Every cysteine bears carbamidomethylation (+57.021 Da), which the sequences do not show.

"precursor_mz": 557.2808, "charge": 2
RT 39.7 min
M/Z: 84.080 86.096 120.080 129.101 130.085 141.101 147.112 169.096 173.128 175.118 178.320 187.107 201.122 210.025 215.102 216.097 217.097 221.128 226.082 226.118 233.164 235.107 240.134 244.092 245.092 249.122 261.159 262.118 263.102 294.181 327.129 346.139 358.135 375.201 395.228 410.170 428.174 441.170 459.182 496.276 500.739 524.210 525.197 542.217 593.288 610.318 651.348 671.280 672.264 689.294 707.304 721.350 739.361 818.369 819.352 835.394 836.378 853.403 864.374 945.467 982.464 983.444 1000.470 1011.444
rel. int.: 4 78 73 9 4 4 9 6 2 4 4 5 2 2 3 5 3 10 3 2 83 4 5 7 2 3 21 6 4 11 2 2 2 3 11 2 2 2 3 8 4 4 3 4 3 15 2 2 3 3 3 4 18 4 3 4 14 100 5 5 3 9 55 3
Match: IFNENTTFK
Estimated confidence: 0.99
PTMs: none | Formula: C51H76N12O16 | Matched intensity: 84% | Bond coverage: 8 of 8 | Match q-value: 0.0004 | Order taken from the database: none
Peak assignments:
* 84.08 = Imm-K-NH3
* 86.10 = Imm-L/I
* 120.08 = Imm-F
* 129.10 = y1-H2O+
* 130.09 = y1-NH3+
* 147.11 = y1+
* 216.10 = internal NT
* 221.13 = internal TF-CO
* 226.08 = internal NE-H2O
* 233.16 = a2+
* 244.09 = internal NE
* 249.12 = internal TF
* 261.16 = b2+
* 262.12 = internal FN
* 294.18 = y2+
* 358.14 = internal NEN
* 375.20 = b3+
* 395.23 = y3+
* 459.18 = internal NENT
* 496.28 = y4+
* 500.74 = y8++
* 593.29 = y5-NH3+
* 610.32 = y5+
* 721.35 = y6-H2O+
* 739.36 = y6+
* 835.39 = y7-H2O+
* 836.38 = y7-NH3+
* 853.40 = y7+
* 982.46 = y8-H2O+
* 983.44 = y8-NH3+
* 1000.47 = y8+

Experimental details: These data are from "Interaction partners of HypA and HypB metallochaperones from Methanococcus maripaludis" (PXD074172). Organism: Methanococcus maripaludis. Sample details: material: Strep-Tactin affinity-purified protein complexes. The enzyme used for digestion was trypsin. Mass spectrometer: Orbitrap Fusion Lumos.